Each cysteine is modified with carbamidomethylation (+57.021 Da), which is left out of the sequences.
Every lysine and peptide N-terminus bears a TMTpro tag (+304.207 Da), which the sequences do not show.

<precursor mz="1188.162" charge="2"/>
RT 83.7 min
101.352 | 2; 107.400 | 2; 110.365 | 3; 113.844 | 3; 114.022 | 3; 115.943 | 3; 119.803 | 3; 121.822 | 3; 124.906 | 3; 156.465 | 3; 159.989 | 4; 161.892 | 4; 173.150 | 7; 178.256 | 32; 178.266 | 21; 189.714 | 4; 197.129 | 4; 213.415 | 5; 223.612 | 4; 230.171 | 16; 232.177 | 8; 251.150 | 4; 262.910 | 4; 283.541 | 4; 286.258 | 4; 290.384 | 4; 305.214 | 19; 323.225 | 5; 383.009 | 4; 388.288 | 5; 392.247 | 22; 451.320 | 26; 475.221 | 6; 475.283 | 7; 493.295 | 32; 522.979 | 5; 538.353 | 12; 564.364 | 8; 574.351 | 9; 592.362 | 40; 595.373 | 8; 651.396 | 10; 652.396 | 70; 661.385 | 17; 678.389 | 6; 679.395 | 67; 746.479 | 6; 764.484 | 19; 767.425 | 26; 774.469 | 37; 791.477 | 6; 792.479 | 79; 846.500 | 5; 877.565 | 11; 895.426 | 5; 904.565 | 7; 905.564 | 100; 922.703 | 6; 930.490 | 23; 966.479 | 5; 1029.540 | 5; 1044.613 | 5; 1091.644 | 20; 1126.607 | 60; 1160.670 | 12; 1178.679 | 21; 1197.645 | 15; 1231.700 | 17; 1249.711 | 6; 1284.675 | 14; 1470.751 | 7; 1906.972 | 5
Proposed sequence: STVSLIWSAPVYDGGSK (prob. 99%)
Formula: C96[13C]14H173N21[15N]4O32
Theoretical neutral mass: 2374.3030 Da
Observed mass: 2374.309 Da
Peak annotations: y1 451.320; y2 538.353; y3 595.373; y4 652.396; y5 767.425; y6 930.490; y8 1126.607; y9 1197.645; y10 1284.675; y11 1470.751; b1 392.247; b2 493.295; b3 592.362; b4 679.395; b5 792.479; b6 905.564; b7 1091.644; b8 1178.679; b9 1249.711; b2-H2O 475.283; b3-H2O 574.351; b4-H2O 661.385; b5-H2O 774.469; b8-H2O 1160.670; b9-H2O 1231.700; b16-H2O 1906.972; a3 564.364; a4 651.396; a5 764.484; a6 877.565; internal-PV 197.129; internal-PVYD 475.221; intact tag 305.214

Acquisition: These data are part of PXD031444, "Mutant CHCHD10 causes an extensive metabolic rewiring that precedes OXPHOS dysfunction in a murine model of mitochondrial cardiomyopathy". The sample under study is from Mus musculus. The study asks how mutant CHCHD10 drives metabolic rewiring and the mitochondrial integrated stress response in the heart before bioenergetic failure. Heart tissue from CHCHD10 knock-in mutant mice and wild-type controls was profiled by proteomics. Conditions of this sample: material: heart. The digest was prepared with trypsin. The fragmentation method was HCD, and the measurements were made on Orbitrap Fusion Lumos.